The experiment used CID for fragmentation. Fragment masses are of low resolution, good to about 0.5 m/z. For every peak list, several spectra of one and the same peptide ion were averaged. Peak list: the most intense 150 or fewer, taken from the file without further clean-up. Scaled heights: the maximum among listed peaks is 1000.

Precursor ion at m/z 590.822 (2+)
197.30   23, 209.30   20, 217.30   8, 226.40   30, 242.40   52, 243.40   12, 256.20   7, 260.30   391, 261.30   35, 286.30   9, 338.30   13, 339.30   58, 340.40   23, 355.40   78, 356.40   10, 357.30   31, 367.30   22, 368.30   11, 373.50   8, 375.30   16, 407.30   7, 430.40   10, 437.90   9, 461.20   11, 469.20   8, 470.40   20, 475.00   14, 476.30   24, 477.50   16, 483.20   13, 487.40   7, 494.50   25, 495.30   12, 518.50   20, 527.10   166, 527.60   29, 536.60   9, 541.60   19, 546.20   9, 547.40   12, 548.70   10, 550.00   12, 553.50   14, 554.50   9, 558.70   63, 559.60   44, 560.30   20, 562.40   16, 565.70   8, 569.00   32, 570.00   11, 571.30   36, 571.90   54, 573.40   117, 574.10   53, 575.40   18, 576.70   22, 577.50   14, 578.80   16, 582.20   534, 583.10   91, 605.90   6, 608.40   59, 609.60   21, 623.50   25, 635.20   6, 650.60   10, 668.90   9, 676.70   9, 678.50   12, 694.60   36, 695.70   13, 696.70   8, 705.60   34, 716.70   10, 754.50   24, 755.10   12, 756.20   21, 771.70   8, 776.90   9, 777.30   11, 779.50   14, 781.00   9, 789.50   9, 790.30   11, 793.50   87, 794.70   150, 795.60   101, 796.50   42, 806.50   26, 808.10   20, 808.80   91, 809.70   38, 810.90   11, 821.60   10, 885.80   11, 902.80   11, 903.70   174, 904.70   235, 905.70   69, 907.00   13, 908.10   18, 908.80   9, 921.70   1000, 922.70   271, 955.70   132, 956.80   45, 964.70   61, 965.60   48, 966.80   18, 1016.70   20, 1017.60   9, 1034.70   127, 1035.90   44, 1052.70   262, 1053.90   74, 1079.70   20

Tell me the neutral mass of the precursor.
1179.629 Da, calculated as (m/z − 1.00728) × 2.

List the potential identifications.
KPFNAFTDLK, 0.99

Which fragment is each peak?
209.30 is b2-NH3 | 226.40 is b2 | 242.40 is y2-H2O | 260.30 is y2 | 355.40 is b3-H2O | 357.30 is y3-H2O | 476.30 is y4 | 527.10 is y9++ | 582.20 is p-H2O++ | 623.50 is y5 | 694.60 is y6 | 695.70 is y6 iso1 | 705.60 is b6 | 806.50 is b7 | 808.80 is y7 | 809.70 is y7 iso1 | 903.70 is b8-H2O | 904.70 is b8-NH3 | 905.70 is b8-NH3 iso1 | 921.70 is b8 | 922.70 is b8 iso1 | 955.70 is y8 | 956.80 is y8 iso1 | 1034.70 is b9 | 1052.70 is y9

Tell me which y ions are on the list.
y2, y4, y5, y6, y7, y8 and y9.

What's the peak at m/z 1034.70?
m/z 1034.70 is identified as b9, representing the first 9 residues (KPFNAFTDL), charge 1+.